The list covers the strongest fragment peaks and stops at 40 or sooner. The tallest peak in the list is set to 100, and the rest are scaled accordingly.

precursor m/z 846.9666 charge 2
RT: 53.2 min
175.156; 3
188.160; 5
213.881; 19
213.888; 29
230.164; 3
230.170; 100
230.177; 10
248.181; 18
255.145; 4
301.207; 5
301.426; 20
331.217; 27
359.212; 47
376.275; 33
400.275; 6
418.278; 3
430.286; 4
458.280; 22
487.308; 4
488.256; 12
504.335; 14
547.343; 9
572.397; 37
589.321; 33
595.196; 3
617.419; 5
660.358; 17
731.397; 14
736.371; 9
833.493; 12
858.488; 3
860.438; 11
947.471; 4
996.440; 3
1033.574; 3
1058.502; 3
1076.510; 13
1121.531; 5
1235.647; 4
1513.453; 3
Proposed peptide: (tmt)-EVMAAESELQK(tmt)
Chance of being right: 99%
Elemental formula: C67[13C]8H127N15[15N]2O24S
Theoretical neutral mass: 1691.9170 Da
Precursor mass error: +1.0 ppm
Share of listed intensity explained: 64%
Measured neutral mass: 1691.919 Da
Residues whose order the peaks leave open: none
Assignments: [(230.170, "cleaved tag"), (331.217, "a1"), (359.212, "b1"), (376.275, "y1"), (430.286, "a2"), (458.280, "b2"), (487.308, "y2-17"), (504.335, "y2"), (589.321, "b3"), (617.419, "y3"), (660.358, "b4"), (731.397, "b5"), (833.493, "y5"), (860.438, "b6"), (947.471, "b7"), (1033.574, "y7"), (1058.502, "b8-18"), (1076.510, "b8"), (1235.647, "y9")]

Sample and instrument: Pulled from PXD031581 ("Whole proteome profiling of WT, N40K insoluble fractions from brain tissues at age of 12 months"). The sample material stems from Mus musculus. Recorded for this sample: run type: fraction series; material: hippocampus; time: 12 months of age; extract: RIPA-insoluble fraction (8 M urea, 2% SDS); tmt mix: wild type and N40K transgenic; fraction: 29. The protein sample was treated with trypsin for digestion. MS instrument: Q Exactive HF | fragmentation: HCD.